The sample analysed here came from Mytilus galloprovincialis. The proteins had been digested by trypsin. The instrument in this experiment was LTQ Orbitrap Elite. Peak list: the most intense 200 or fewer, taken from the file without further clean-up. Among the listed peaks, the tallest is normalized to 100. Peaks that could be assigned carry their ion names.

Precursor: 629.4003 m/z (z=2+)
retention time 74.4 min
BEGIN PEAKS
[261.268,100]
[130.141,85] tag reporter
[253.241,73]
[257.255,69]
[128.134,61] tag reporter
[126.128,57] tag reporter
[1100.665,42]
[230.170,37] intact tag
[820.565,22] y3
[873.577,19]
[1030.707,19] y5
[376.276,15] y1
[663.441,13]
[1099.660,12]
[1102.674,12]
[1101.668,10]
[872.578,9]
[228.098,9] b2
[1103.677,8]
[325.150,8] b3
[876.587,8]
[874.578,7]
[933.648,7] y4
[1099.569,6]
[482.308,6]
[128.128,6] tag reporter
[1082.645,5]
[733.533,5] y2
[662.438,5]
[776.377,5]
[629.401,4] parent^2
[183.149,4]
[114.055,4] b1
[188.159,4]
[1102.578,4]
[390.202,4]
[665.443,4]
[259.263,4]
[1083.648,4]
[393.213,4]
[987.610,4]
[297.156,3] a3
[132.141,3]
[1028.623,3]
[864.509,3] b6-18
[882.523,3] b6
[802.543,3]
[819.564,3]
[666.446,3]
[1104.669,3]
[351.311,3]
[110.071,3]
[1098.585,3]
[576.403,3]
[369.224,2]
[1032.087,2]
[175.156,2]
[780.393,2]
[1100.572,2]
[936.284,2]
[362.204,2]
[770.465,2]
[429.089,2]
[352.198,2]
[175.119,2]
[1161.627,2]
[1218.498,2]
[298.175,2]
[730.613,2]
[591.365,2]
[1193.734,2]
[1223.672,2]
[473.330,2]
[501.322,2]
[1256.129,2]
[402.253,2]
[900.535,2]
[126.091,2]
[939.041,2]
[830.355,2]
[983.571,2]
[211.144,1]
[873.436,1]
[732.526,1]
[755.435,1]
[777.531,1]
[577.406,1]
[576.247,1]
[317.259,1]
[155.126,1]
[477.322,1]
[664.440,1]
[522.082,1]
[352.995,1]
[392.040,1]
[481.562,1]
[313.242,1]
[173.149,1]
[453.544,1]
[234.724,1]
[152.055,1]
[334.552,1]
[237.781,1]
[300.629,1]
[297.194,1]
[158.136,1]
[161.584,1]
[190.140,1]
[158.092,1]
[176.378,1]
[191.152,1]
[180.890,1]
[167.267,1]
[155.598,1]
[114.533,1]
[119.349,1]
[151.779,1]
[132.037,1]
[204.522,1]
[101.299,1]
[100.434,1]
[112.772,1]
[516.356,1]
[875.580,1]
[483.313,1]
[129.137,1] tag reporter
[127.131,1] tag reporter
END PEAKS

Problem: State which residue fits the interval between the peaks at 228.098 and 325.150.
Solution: With a residue mass of 97.053, proline (P) matches the gap of 97.052.

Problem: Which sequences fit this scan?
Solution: (+42.01)-ANPISK(+229.16)K(+229.16) (0.99)

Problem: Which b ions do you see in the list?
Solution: b1, b2, b3 and b6.

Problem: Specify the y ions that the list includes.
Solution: y1, y2, y3, y4 and y5.

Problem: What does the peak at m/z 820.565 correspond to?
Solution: m/z 820.565 corresponds to y3, i.e. the last 3 residues (SKK), charge 1+.